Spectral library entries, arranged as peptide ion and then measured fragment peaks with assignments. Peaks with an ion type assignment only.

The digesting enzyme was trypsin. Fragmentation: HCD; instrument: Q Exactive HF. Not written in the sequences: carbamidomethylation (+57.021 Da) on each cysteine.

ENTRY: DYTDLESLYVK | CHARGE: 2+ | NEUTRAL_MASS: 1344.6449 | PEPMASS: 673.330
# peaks
m/z:102.055; height:13; label:immonium E
m/z:129.103; height:29; label:y1-H2O
m/z:130.087; height:17; label:y1-NH3
m/z:136.076; height:33; label:immonium Y
m/z:147.113; height:32; label:y1
m/z:246.182; height:17; label:y2
m/z:251.103; height:100; label:a2
m/z:279.098; height:17; label:b2
m/z:330.166; height:6; label:internal TDL
m/z:362.134; height:4; label:b3-H2O
m/z:364.189; height:5; label:internal SLY
m/z:380.145; height:4; label:b3
m/z:409.247; height:10; label:y3
m/z:609.362; height:11; label:y5
m/z:738.405; height:12; label:y6
m/z:834.457; height:5; label:y7-NH3
m/z:851.488; height:11; label:y7
m/z:966.518; height:14; label:y8
m/z:1067.567; height:22; label:y9
Estimated probability: 0.99

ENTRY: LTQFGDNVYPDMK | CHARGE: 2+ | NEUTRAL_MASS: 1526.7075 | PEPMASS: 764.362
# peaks
m/z:101.071; height:50; label:immonium Q
m/z:104.053; height:5; label:immonium M
m/z:120.081; height:10; label:immonium F
m/z:129.102; height:18; label:y1-H2O
m/z:130.087; height:13; label:y1-NH3
m/z:136.076; height:9; label:immonium Y
m/z:147.113; height:30; label:y1
m/z:187.144; height:22; label:a2
m/z:197.129; height:26; label:b2-H2O
m/z:215.139; height:13; label:b2
m/z:260.144; height:4; label:y2-H2O
m/z:278.153; height:55; label:y2
m/z:325.187; height:25; label:b3-H2O
m/z:343.199; height:5; label:b3
m/z:344.127; height:9; label:internal PDM
m/z:377.182; height:5; label:internal TQF
m/z:386.166; height:6; label:internal GDNV
m/z:393.178; height:11; label:y3
m/z:472.221; height:5; label:y4-H2O
m/z:490.232; height:100; label:y4
m/z:648.291; height:14; label:y11-H2O++
m/z:653.295; height:35; label:y5
m/z:752.363; height:6; label:y6
m/z:866.404; height:6; label:y7
m/z:981.427; height:10; label:y8
m/z:1038.458; height:31; label:y9
m/z:1185.526; height:27; label:y10
m/z:1296.550; height:6; label:y11-NH3
m/z:1313.572; height:6; label:y11
Estimated probability: 0.99

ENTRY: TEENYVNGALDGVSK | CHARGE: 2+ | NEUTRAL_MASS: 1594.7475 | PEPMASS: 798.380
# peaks
m/z:136.076; height:32; label:immonium Y
m/z:203.103; height:92; label:a2
m/z:213.086; height:19; label:b2-H2O
m/z:231.097; height:97; label:b2
m/z:234.144; height:43; label:y2
m/z:244.093; height:24; label:internal EN
m/z:390.233; height:43; label:y4
m/z:474.182; height:18; label:b4
m/z:505.262; height:21; label:y5
m/z:637.251; height:23; label:b5
m/z:746.402; height:36; label:y8
m/z:860.443; height:100; label:y9
m/z:959.508; height:55; label:y10
m/z:1122.572; height:31; label:y11
m/z:1236.620; height:21; label:y12
Estimated probability: 0.99

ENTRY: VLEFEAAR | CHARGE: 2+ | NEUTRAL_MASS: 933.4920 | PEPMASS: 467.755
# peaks
m/z:102.056; height:8; label:immonium E
m/z:112.088; height:3; label:immonium R-NH3
m/z:120.081; height:100; label:immonium F
m/z:158.093; height:5; label:y1-NH3
m/z:175.119; height:15; label:y1
m/z:185.165; height:78; label:a2
m/z:201.087; height:2; label:internal EA
m/z:213.160; height:29; label:b2
m/z:215.139; height:11; label:internal LE-CO
m/z:229.130; height:3; label:y2-NH3
m/z:243.135; height:6; label:internal LE
m/z:246.156; height:4; label:y2
m/z:249.123; height:4; label:internal EF-CO
m/z:259.108; height:4; label:internal EF-H2O
m/z:277.119; height:4; label:internal EF
m/z:297.158; height:3; label:y5++
m/z:300.167; height:5; label:y3-NH3
m/z:317.194; height:15; label:y3
m/z:342.202; height:2; label:b3
m/z:428.226; height:2; label:y4-H2O
m/z:446.236; height:10; label:y4
m/z:576.284; height:2; label:y5-NH3
m/z:593.307; height:33; label:y5
m/z:704.338; height:7; label:y6-H2O
m/z:722.349; height:65; label:y6
m/z:835.430; height:19; label:y7
Estimated probability: 0.99